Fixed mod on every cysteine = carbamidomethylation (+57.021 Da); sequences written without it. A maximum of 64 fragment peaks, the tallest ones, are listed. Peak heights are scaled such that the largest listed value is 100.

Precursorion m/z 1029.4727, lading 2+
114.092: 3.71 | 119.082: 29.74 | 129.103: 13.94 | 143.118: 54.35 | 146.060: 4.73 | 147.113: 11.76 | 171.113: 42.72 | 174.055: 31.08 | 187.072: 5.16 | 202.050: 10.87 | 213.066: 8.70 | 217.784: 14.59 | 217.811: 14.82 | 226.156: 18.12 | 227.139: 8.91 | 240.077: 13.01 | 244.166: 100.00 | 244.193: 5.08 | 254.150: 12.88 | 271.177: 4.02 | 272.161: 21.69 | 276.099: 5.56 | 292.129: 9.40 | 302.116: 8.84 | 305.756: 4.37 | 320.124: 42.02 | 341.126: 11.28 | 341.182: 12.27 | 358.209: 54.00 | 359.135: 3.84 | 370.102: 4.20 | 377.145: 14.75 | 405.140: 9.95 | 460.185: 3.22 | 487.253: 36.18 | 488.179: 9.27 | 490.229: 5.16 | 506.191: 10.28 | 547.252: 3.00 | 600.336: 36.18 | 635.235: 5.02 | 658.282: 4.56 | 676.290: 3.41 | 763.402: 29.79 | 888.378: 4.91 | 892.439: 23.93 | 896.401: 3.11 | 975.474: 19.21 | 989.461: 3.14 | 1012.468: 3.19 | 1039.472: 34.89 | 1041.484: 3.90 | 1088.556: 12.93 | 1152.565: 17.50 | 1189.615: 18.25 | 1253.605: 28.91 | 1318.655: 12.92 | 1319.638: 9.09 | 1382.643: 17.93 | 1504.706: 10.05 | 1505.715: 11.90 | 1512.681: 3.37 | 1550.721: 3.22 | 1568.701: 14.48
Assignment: GITW(diox)GEETLM(ox)EYLENPK
Match confidence: 0.90
Alternative assignments: none found
PTMs: dioxidation on W4 and oxidation on M10 | Mass error: +0.4 ppm | Matched intensity: 78% | Bond coverage: 15 of 16 | From protein: Cytochrome c (CYCS, P62894) | Protein's organism: Bos taurus | Residues the ladder does not order: G1-I2
Matched peaks: 244.166 y2, 143.118 a2, 358.209 y3, 171.113 b2, 320.124 internal-TW(diox), 487.253 y4, 600.336 y5, 1039.472 y8, 763.402 y6, 1253.605 y10, 892.439 y7, 272.161 b3, 975.474 y8-CH4SO, 1189.615 y10-CH4SO, 226.156 y2-H2O, 1382.643 y11, 1152.565 y9, 377.145 internal-TW(diox)G, 1568.701 y13, 129.103 y1-H2O, 1088.556 y9-CH4SO, 1318.655 y11-CH4SO, 254.150 b3-H2O, 341.182 y3-NH3, 147.113 y1, 506.191 internal-TW(diox)GE, 405.140 internal-W(diox)GE, 292.129 internal-TW(diox)-CO, 227.139 y2-NH3, 302.116 internal-TW(diox)-H2O, 276.099 internal-W(diox)G, 187.072 internal-GE, 490.229 b4, 888.378 b8-H2O, 658.282 b6-H2O, 359.135 internal-TW(diox)G-H2O, 676.290 b6, 1550.721 y13-H2O, 547.252 b5

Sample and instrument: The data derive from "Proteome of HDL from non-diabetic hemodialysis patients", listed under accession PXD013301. The sample analysed here came from Homo sapiens. Proteolytic enzyme: trypsin. Note that the instrument was Q Exactive.